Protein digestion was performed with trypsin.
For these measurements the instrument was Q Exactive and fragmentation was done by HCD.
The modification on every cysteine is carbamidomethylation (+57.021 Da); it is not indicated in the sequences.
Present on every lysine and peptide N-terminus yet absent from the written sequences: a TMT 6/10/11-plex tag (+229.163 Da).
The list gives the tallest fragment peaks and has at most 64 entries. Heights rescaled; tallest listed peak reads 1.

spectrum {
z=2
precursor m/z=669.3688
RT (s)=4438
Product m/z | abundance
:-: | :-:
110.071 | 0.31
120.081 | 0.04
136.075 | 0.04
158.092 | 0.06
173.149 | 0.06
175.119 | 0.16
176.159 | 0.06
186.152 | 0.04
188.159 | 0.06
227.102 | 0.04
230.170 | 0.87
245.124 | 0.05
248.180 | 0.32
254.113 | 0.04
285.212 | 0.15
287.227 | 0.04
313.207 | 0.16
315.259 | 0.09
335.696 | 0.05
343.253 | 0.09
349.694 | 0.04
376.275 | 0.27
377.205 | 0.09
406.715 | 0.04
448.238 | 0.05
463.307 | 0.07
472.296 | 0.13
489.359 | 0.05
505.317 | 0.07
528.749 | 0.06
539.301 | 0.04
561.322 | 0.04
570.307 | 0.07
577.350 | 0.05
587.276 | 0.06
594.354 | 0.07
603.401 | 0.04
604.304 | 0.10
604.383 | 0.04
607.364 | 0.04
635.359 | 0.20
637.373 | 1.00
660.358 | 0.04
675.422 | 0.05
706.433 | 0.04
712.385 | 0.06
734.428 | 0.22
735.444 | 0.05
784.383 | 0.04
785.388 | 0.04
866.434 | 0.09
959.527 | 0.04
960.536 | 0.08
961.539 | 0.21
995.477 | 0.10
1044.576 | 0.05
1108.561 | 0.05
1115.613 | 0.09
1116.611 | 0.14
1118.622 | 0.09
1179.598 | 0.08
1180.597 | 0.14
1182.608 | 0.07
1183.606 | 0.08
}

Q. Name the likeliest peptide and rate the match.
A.
- LEYVPSSASR (0.98)

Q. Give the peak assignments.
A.
136.075,imm Y
158.092,y_1-NH3
175.119,y_1
230.170,intact tag
245.124,y_2-NH3
315.259,a_1
343.253,b_1
472.296,b_2
587.276,y_6-NH3
604.304,y_6
607.364,a_3
635.359,b_3
660.358,precursor-H2O 2+
706.433,a_4
734.428,b_4
866.434,y_8
995.477,y_9

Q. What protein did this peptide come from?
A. Protein FAM83H (Fam83h, Q148V8), residues 507 to 516.

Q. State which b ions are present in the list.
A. b1, b2, b3 and b4.

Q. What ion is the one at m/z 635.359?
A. The peak at m/z 635.359 comes from b_3, that is, the first 3 residues (LEY), charge 1+.

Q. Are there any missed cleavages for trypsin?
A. Zero missed sites.